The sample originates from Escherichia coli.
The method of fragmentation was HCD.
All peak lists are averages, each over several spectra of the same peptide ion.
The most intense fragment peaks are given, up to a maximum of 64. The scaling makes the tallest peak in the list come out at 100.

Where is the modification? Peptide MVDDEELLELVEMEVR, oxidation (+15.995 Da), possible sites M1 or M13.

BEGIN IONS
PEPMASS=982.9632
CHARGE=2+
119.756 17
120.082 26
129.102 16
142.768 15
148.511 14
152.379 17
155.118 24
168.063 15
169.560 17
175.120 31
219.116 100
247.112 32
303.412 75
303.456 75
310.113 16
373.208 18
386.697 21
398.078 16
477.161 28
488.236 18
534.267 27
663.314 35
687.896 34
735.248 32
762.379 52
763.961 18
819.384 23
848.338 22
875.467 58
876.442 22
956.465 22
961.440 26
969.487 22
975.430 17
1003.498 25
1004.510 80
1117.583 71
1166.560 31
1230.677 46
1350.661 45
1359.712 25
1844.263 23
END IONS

Answer: M1 (M[Oxidation]VDDEELLELVEMEVR). The evidence from y7 at 875.467, y8 at 1004.510 and y9 at 1117.583 fits M1 and not M13.

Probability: 99%
Identified fragments: [(175.120, "y1"), (534.267, "y4"), (663.314, "y5"), (762.379, "y6"), (875.467, "y7"), (1004.510, "y8"), (1117.583, "y9"), (1230.677, "y10"), (1359.712, "y11"), (247.112, "b2"), (477.161, "b4"), (735.248, "b6"), (848.338, "b7"), (961.440, "b8"), (219.116, "a2")]